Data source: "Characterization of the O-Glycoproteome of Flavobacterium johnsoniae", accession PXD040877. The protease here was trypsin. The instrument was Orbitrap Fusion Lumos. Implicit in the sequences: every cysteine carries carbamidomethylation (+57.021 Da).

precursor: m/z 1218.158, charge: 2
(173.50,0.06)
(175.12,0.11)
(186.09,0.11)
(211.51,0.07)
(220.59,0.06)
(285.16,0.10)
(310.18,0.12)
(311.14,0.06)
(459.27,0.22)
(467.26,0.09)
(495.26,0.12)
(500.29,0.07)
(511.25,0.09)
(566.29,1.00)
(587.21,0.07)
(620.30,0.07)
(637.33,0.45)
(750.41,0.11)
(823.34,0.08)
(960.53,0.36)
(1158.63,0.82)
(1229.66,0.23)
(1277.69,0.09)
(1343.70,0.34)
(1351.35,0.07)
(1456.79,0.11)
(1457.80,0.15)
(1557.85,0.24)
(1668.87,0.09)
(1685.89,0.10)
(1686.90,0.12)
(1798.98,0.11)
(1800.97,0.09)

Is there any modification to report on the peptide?
Yes. Reportable: cyclisation to pyroglutamate on the N-terminus.

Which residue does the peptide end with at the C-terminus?
It is arginine (R).

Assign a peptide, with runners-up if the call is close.
[Gln->pyro-Glu]-QVVANAALQTLNAPTPQYIGNIR
P(correct): 0.99

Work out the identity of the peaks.
m/z 175.12: y1
m/z 186.09: int AN
m/z 285.16: int VAN
m/z 310.18: b3
m/z 459.27: y4
m/z 467.26: a5
m/z 495.26: b5
m/z 566.29: b6
m/z 620.30: b7-NH3
m/z 637.33: b7
m/z 750.41: b8
m/z 960.53: y8
m/z 1158.63: y10
m/z 1229.66: y11
m/z 1277.69: b13
m/z 1343.70: y12
m/z 1456.79: y13
m/z 1457.80: y13 M+1
m/z 1557.85: y14
m/z 1668.87: y15-NH3
m/z 1685.89: y15
m/z 1686.90: y15 M+1
m/z 1798.98: y16